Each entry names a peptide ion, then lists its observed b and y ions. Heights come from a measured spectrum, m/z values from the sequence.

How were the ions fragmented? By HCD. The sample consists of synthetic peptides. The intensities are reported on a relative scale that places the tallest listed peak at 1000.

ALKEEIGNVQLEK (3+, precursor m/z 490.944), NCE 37
#1 m/z:147.113 I:870 annotation:y1
#2 m/z:185.128 I:315 annotation:b2
#3 m/z:259.153 I:130 annotation:y4^2+
#4 m/z:276.155 I:641 annotation:y2
#5 m/z:308.687 I:54 annotation:y5^2+
#6 m/z:313.223 I:141 annotation:b3
#7 m/z:389.239 I:1000 annotation:y3
#8 m/z:442.266 I:435 annotation:b4
#9 m/z:477.766 I:22 annotation:b9^2+
#10 m/z:517.298 I:663 annotation:y4
#11 m/z:571.309 I:978 annotation:b5
#12 m/z:616.366 I:435 annotation:y5
#13 m/z:643.851 I:54 annotation:y11^2+
#14 m/z:684.393 I:109 annotation:b6
#15 m/z:730.409 I:196 annotation:y6
#16 m/z:741.414 I:120 annotation:b7
#17 m/z:787.431 I:457 annotation:y7
#18 m/z:855.457 I:120 annotation:b8
#19 m/z:900.515 I:43 annotation:y8
#20 m/z:954.525 I:22 annotation:b9
#21 m/z:1029.557 I:33 annotation:y9
#22 m/z:1158.600 I:43 annotation:y10

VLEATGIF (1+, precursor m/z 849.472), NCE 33
#1 m/z:166.086 I:90 annotation:y1
#2 m/z:213.160 I:1000 annotation:b2
#3 m/z:279.170 I:170 annotation:y2
#4 m/z:336.192 I:50 annotation:y3
#5 m/z:342.202 I:730 annotation:b3
#6 m/z:413.239 I:310 annotation:b4
#7 m/z:437.239 I:140 annotation:y4
#8 m/z:508.277 I:80 annotation:y5
#9 m/z:514.287 I:180 annotation:b5
#10 m/z:571.309 I:810 annotation:b6
#11 m/z:684.393 I:140 annotation:b7

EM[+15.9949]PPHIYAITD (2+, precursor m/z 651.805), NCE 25
#1 m/z:134.045 I:280 annotation:y1
#2 m/z:235.092 I:1000 annotation:y2
#3 m/z:277.085 I:280 annotation:b2
#4 m/z:348.177 I:60 annotation:y3
#5 m/z:419.214 I:30 annotation:y4
#6 m/z:478.221 I:180 annotation:b8^2+
#7 m/z:534.763 I:110 annotation:b9^2+
#8 m/z:585.287 I:110 annotation:b10^2+
#9 m/z:587.284 I:30 annotation:y10^2+
#10 m/z:721.334 I:50 annotation:b6
#11 m/z:832.420 I:40 annotation:y7
#12 m/z:929.473 I:40 annotation:y8
#13 m/z:955.434 I:150 annotation:b8
#14 m/z:1026.526 I:260 annotation:y9
#15 m/z:1068.518 I:310 annotation:b9

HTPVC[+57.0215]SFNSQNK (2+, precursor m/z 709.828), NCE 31
#1 m/z:147.113 I:30 annotation:y1
#2 m/z:239.114 I:1000 annotation:b2
#3 m/z:261.156 I:100 annotation:y2
#4 m/z:389.214 I:10 annotation:y3
#5 m/z:435.235 I:10 annotation:b4
#6 m/z:476.246 I:50 annotation:y4
#7 m/z:515.724 I:10 annotation:b9^2+
#8 m/z:590.289 I:70 annotation:y5
#9 m/z:590.774 I:90 annotation:y10^2+
#10 m/z:641.298 I:70 annotation:y11^2+
#11 m/z:737.358 I:40 annotation:y6
#12 m/z:824.390 I:90 annotation:y7
#13 m/z:943.409 I:10 annotation:b8
#14 m/z:984.420 I:160 annotation:y8
#15 m/z:1083.489 I:50 annotation:y9
#16 m/z:1180.542 I:940 annotation:y10
#17 m/z:1281.589 I:70 annotation:y11

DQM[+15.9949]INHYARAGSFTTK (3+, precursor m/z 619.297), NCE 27
#1 m/z:147.113 I:375 annotation:y1
#2 m/z:244.093 I:500 annotation:b2
#3 m/z:391.128 I:250 annotation:b3
#4 m/z:551.288 I:250 annotation:y10^2+
#5 m/z:619.817 I:625 annotation:y11^2+
#6 m/z:676.839 I:750 annotation:y12^2+
#7 m/z:733.381 I:750 annotation:y13^2+
#8 m/z:804.865 I:250 annotation:b14^2+
#9 m/z:806.899 I:1000 annotation:y14^2+
#10 m/z:855.389 I:125 annotation:b15^2+

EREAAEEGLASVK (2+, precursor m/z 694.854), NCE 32
#1 m/z:147.113 I:1000 annotation:y1
#2 m/z:246.181 I:550 annotation:y2
#3 m/z:286.151 I:100 annotation:b2
#4 m/z:333.213 I:680 annotation:y3
#5 m/z:343.659 I:20 annotation:b6^2+
#6 m/z:404.250 I:390 annotation:y4
#7 m/z:408.180 I:50 annotation:b7^2+
#8 m/z:415.194 I:70 annotation:b3
#9 m/z:436.691 I:380 annotation:b8^2+
#10 m/z:486.231 I:60 annotation:b4
#11 m/z:493.233 I:400 annotation:b9^2+
#12 m/z:517.334 I:50 annotation:y5
#13 m/z:528.751 I:210 annotation:b10^2+
#14 m/z:557.268 I:110 annotation:b5
#15 m/z:572.267 I:130 annotation:b11^2+
#16 m/z:574.356 I:240 annotation:y6
#17 m/z:630.333 I:640 annotation:y12^2+
#18 m/z:703.398 I:170 annotation:y7
#19 m/z:815.353 I:330 annotation:b7
#20 m/z:832.441 I:100 annotation:y8
#21 m/z:872.374 I:960 annotation:b8
#22 m/z:903.478 I:100 annotation:y9
#23 m/z:974.515 I:100 annotation:y10
#24 m/z:985.458 I:530 annotation:b9
#25 m/z:1056.496 I:520 annotation:b10
#26 m/z:1103.558 I:110 annotation:y11
#27 m/z:1143.528 I:680 annotation:b11
#28 m/z:1242.596 I:430 annotation:b12

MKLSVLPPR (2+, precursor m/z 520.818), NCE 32
#1 m/z:175.119 I:40 annotation:y1
#2 m/z:260.143 I:300 annotation:b2
#3 m/z:272.172 I:20 annotation:y2
#4 m/z:369.224 I:340 annotation:y3
#5 m/z:373.227 I:240 annotation:b3
#6 m/z:455.298 I:180 annotation:y8^2+
#7 m/z:460.259 I:30 annotation:b4
#8 m/z:482.309 I:270 annotation:y4
#9 m/z:559.327 I:40 annotation:b5
#10 m/z:581.377 I:170 annotation:y5
#11 m/z:668.409 I:740 annotation:y6
#12 m/z:672.411 I:40 annotation:b6
#13 m/z:781.493 I:1000 annotation:y7
#14 m/z:909.588 I:50 annotation:y8

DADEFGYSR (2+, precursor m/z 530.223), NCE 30
#1 m/z:175.119 I:100 annotation:y1
#2 m/z:187.071 I:550 annotation:b2
#3 m/z:262.151 I:150 annotation:y2
#4 m/z:302.098 I:470 annotation:b3
#5 m/z:315.156 I:40 annotation:y5^2+
#6 m/z:425.214 I:120 annotation:y3
#7 m/z:431.141 I:160 annotation:b4
#8 m/z:482.236 I:1000 annotation:y4
#9 m/z:578.209 I:20 annotation:b5
#10 m/z:629.304 I:990 annotation:y5
#11 m/z:758.347 I:360 annotation:y6
#12 m/z:873.374 I:600 annotation:y7

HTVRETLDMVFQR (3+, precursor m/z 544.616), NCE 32
#1 m/z:175.119 I:130 annotation:y1
#2 m/z:225.627 I:20 annotation:y3^2+
#3 m/z:239.114 I:130 annotation:b2
#4 m/z:303.178 I:60 annotation:y2
#5 m/z:312.167 I:20 annotation:b5^2+
#6 m/z:340.681 I:10 annotation:y5^2+
#7 m/z:362.690 I:80 annotation:b6^2+
#8 m/z:419.233 I:60 annotation:b7^2+
#9 m/z:450.246 I:300 annotation:y3
#10 m/z:476.746 I:420 annotation:b8^2+
#11 m/z:542.266 I:130 annotation:b9^2+
#12 m/z:549.314 I:210 annotation:y4
#13 m/z:591.800 I:70 annotation:b10^2+
#14 m/z:647.832 I:20 annotation:y10^2+
#15 m/z:665.335 I:20 annotation:b11^2+
#16 m/z:680.355 I:370 annotation:y5
#17 m/z:697.366 I:390 annotation:y11^2+
#18 m/z:724.374 I:40 annotation:b6
#19 m/z:747.890 I:1000 annotation:y12^2+
#20 m/z:795.382 I:250 annotation:y6
#21 m/z:837.458 I:20 annotation:b7
#22 m/z:908.466 I:40 annotation:y7
#23 m/z:952.485 I:140 annotation:b8
#24 m/z:1009.514 I:30 annotation:y8
#25 m/z:1083.525 I:70 annotation:b9
#26 m/z:1182.594 I:10 annotation:b10

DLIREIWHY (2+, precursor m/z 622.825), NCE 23
#1 m/z:182.081 I:10 annotation:y1
#2 m/z:229.118 I:20 annotation:b2
#3 m/z:319.140 I:240 annotation:y2
#4 m/z:505.219 I:90 annotation:y3
#5 m/z:508.769 I:20 annotation:y7^2+
#6 m/z:532.288 I:1000 annotation:b8^2+
#7 m/z:565.311 I:170 annotation:y8^2+
#8 m/z:618.303 I:20 annotation:y4
#9 m/z:627.346 I:20 annotation:b5
#10 m/z:740.430 I:90 annotation:b6
#11 m/z:747.346 I:10 annotation:y5
#12 m/z:903.447 I:10 annotation:y6
#13 m/z:926.509 I:260 annotation:b7
#14 m/z:1063.568 I:10 annotation:b8